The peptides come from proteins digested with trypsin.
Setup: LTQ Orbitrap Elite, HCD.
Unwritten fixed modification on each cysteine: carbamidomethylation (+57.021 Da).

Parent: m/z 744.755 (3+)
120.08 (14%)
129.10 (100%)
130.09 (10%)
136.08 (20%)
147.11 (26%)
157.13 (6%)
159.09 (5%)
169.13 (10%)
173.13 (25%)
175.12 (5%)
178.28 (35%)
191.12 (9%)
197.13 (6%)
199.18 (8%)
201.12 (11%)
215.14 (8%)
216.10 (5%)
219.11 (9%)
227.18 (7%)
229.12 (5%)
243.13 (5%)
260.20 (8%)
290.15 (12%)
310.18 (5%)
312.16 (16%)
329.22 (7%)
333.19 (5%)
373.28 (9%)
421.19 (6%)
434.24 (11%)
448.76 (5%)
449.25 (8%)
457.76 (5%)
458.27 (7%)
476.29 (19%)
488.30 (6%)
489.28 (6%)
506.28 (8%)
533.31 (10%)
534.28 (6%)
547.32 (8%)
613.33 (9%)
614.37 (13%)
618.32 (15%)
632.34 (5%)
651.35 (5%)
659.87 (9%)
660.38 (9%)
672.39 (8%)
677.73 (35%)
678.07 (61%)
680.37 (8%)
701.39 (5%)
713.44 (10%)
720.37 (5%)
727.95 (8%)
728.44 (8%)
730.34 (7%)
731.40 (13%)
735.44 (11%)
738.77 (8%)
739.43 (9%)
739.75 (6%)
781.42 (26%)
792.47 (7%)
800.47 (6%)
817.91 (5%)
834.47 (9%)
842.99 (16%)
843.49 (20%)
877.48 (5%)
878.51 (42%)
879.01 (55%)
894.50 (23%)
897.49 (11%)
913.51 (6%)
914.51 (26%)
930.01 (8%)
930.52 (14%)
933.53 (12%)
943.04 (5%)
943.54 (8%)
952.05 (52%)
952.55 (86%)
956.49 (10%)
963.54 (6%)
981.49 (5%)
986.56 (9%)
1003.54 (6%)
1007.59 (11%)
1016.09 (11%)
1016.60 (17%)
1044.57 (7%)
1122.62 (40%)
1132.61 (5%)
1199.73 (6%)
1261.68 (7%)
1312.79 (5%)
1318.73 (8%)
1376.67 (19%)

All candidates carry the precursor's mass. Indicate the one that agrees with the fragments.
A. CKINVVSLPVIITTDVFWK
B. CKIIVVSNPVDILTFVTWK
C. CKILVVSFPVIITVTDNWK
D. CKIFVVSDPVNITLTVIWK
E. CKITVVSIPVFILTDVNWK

The answer is CKIIVVSNPVDILTFVTWK, option B. Ion types: b and y; matched: 8 for A, 18 for B, 5 for C, 3 for D and 3 for E.

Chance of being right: 0.99
Marked peaks: imm(F) (120.08) | y1-18 (129.10) | y1-17 (130.09) | y1 (147.11) | imm(W) (159.09) | int PVD (312.16) | y2 (333.19) | y3 (434.24) | b8-18^2+ (448.76) | b8^2+ (457.76) | b9^2+ (506.28) | y4 (533.31) | b11^2+ (613.33) | b5 (614.37) | y11-17^2+ (651.35) | y11^2+ (659.87) | y11^2+ isotope (660.38) | y5 (680.37) | b6 (713.44) | y6 (781.42) | b7 (800.47) | y7-17 (877.48) | y7 (894.50) | b8-17 (897.49) | b8 (914.51) | y17-18^2+ (963.54) | y8 (1007.59) | y9 (1122.62) | y11 (1318.73)
Another precursor seems to contribute: SLKFATEAAITILRIDDLIK [z=3] - b2 (201.12) | y2 (260.20) | b3 (329.22) | y3 (373.28) | b4 (476.29) | y4 (488.30) | b5 (547.32) | y10 (1199.73)